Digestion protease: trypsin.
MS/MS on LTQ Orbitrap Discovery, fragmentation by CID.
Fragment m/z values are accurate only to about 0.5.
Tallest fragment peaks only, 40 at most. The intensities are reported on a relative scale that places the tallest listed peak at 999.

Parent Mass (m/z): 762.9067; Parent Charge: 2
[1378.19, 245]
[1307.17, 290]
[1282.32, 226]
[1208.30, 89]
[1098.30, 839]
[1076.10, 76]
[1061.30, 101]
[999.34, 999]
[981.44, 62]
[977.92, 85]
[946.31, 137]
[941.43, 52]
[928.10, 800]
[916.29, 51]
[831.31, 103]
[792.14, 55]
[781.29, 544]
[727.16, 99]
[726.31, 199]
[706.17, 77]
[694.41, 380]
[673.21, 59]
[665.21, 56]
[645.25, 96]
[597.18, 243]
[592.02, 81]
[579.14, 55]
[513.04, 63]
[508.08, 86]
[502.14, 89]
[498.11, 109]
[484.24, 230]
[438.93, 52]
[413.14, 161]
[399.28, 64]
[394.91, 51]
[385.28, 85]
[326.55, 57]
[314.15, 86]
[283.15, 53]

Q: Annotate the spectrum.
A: 694.41 y6 | 781.29 y7 | 928.10 y8 | 999.34 y9 | 1098.30 y10 | 1282.32 y12 | 706.17 y13++ | 314.15 b3 | 597.18 b6 | 831.31 b8 | 946.31 b9 | 1061.30 b10 | 1208.30 b11 | 981.44 y9-H2O | 508.08 b5-H2O | 726.31 b7-H2O | 399.28 a4 | 498.11 a5 | 727.16 b7-H2O iso1

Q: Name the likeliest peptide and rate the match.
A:
#1 IEAIVAFSDDFVAK 99%

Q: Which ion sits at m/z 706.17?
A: mz=706.17; ion=y13++; description=the last 13 residues (EAIVAFSDDFVAK), charge 2+

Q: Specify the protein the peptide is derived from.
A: Ryanodine receptor 2 (Ryr2, E9Q401), residues 1921 to 1934.